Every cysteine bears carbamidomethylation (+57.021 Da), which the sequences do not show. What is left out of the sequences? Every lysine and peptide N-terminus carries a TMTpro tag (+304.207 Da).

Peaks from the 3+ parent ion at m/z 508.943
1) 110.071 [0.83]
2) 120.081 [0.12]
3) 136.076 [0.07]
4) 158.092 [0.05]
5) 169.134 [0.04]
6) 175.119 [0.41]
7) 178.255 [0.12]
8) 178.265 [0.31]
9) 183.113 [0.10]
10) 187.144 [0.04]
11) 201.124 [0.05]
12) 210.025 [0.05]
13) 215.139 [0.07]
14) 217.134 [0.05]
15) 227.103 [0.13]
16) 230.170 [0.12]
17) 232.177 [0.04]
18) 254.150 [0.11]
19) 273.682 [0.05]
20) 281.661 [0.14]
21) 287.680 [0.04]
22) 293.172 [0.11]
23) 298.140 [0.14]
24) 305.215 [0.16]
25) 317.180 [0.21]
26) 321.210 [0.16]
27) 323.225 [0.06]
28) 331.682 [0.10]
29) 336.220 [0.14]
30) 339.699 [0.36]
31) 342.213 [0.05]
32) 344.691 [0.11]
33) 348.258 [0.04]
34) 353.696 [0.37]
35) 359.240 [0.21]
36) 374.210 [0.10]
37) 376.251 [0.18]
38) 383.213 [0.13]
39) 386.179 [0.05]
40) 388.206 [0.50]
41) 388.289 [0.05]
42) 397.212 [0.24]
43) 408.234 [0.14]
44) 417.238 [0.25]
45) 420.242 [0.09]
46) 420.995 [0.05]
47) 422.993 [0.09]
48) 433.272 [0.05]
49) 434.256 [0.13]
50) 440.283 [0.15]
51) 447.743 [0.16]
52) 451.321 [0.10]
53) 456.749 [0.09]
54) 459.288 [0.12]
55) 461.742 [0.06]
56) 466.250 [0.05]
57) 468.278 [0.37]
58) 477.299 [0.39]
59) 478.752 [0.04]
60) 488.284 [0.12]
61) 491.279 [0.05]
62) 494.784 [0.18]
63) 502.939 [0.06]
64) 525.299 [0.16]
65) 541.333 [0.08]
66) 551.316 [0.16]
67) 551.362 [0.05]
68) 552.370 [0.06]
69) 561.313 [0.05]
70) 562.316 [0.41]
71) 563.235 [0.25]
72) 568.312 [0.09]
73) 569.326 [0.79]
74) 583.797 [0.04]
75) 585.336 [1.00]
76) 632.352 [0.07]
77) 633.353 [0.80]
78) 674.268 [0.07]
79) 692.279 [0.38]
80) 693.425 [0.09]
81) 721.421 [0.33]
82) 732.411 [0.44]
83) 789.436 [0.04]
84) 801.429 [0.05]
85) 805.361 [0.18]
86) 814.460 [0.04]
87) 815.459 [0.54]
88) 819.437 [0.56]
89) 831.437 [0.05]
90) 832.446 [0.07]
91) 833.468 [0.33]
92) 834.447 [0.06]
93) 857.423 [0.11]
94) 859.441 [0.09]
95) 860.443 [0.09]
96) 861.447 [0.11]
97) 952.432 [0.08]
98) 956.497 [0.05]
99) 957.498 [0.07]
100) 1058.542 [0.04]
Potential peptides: {"YTHSFPEALR": 0.99}
Mods: only the fixed ones
Formula: C64[13C]7H106N16[15N]2O19
Intensity explained: 44%
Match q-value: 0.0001
Protein: NAD kinase 2, mitochondrial (Nadk2, Q8C5H8)
Organism: Mus musculus
Order not fixed by the main ion series: A8-L9
Fragment assignments:
m/z 585.336: y5
m/z 110.071: Imm-H
m/z 569.326: b2
m/z 819.437: y7
m/z 388.206: b4-H2O++
m/z 732.411: y6
m/z 175.119: y1
m/z 353.696: b3++
m/z 468.278: b1
m/z 397.212: b4++
m/z 359.240: y3
m/z 551.316: b2-H2O
m/z 305.215: intact tag
m/z 440.283: a1
m/z 298.140: internal PEA
m/z 227.103: internal PE
m/z 488.284: y4
m/z 120.081: Imm-F
m/z 344.691: b3-H2O++
m/z 293.172: y5++
m/z 568.312: y5-NH3
m/z 541.333: a2
m/z 136.076: Imm-Y
m/z 461.742: b5-H2O++
m/z 502.939: parent-H2O+++
m/z 158.092: y1-NH3
m/z 956.497: y8
m/z 342.213: y3-NH3
m/z 801.429: y7-H2O
m/z 583.797: b7++
m/z 478.752: y8++

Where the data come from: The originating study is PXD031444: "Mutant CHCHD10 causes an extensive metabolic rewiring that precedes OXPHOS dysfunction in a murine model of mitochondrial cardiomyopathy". The sample is from Mus musculus. Digestion enzyme: trypsin. MS2 spectra: HCD, acquired on Orbitrap Fusion Lumos.